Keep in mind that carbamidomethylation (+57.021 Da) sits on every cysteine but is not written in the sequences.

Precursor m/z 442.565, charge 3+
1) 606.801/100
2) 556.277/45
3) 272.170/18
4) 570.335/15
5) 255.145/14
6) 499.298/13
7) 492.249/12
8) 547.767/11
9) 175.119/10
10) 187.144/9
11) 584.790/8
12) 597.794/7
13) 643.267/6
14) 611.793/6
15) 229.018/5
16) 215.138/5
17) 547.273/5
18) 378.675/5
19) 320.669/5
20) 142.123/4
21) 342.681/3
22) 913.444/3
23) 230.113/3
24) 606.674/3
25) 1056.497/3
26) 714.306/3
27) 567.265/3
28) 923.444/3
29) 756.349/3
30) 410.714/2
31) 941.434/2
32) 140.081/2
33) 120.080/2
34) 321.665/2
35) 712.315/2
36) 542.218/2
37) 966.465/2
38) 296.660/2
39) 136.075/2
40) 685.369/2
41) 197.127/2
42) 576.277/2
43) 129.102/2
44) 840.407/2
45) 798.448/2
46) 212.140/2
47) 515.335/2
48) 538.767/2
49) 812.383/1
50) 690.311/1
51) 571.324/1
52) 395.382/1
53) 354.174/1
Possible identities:
- ITQYLDAGGIPR, carrying a sodium ion in place of a proton (+21.982 Da) at an undetermined site (probable, 90%)
From protein: Calcium/calmodulin-dependent protein kinase type II subunit alpha (CAMK2A, Q9UQM7) | Organism: Homo sapiens
Fragment annotation: 136.075: immonium Y, 175.119: y1, 187.144: a2, 197.127: b2-H2O, 215.138: b2, 230.113: int. TQ, 255.145: y2-NH3, 272.170: y2, 354.174: y7^2, 410.714: y8^2, 492.249: y9^2, 499.298: y5, 542.218: int. QYLD[+21.9819], 547.273: y10-H2O^2, 547.767: y10-NH3^2, 556.277: y10^2, 570.335: y6, 597.794: y11-H2O^2, 606.801: y11^2, 690.311: y7-NH3, 756.349: b6, 941.434: b9, 966.465: y9-NH3

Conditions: Sample from Homo sapiens. Conditions of this sample: material: frontal cortex; clinical group: Alzheimer's disease. Cleavage enzyme: trypsin. Instrument: Orbitrap Eclipse, HCD.